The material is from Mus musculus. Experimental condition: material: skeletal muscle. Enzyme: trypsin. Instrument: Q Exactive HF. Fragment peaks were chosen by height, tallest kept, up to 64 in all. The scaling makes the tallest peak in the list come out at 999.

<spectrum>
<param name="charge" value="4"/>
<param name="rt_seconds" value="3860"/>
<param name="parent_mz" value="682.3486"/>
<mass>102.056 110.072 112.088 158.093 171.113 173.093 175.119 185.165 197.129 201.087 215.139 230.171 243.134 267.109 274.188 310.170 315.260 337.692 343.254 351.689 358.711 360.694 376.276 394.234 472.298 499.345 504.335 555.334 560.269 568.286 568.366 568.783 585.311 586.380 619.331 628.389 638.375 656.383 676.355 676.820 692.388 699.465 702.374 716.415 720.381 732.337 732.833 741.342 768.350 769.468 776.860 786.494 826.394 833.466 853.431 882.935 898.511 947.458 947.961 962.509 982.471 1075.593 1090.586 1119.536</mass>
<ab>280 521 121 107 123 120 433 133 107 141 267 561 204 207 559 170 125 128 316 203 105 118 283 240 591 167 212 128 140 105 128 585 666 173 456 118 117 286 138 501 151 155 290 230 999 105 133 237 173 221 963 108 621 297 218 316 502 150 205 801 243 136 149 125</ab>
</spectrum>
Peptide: (+229.16)-LEM(+15.99)TLEIVAESEHEERPAGQGR (prob. 99%)
Formula: C111[13C]4H189N32[15N]O41S
Precursor error: +4.0 ppm
Bond coverage: 13 of 21
Protein: Dysferlin (Dysf, Q9ESD7)
Residues whose order the peaks leave open: S11-E12, H13-R16, P17-G21
Fragment assignments: 175.12 y1, 585.31 y6, 568.78 y10 2+, 676.82 y12 2+, 741.34 y13 2+, 776.86 y14 2+, 826.39 y15 2+, 882.94 y16 2+, 947.46 y17 2+, 343.25 b1, 472.30 b2, 619.33 b3, 720.38 b4, 833.47 b5, 962.51 b6, 1075.59 b7, 158.09 y1-NH3, 568.29 y6-NH3, 853.43 y8-NH3, 982.47 y9-NH3, 1119.54 y10-NH3, 560.27 y10-NH3 2+, 732.34 y13-H2O 2+, 732.83 y13-NH3 2+, 768.35 y14-NH3 2+, 555.33 b3-CH4SO, 656.38 b4-CH4SO, 702.37 b4-H2O, 769.47 b5-CH4SO, 898.51 b6-CH4SO, 315.26 a1, 692.39 a4, 171.11 int VA, 173.09 int AE-CO, 197.13 int TL-H2O, 201.09 int AE, 215.14 int TL, 243.13 int LE, 267.11 int EH, 102.06 imm E, 110.07 imm H, 112.09 imm R-NH3, 230.17 cleaved tag, 947.96 y17 2+ M+1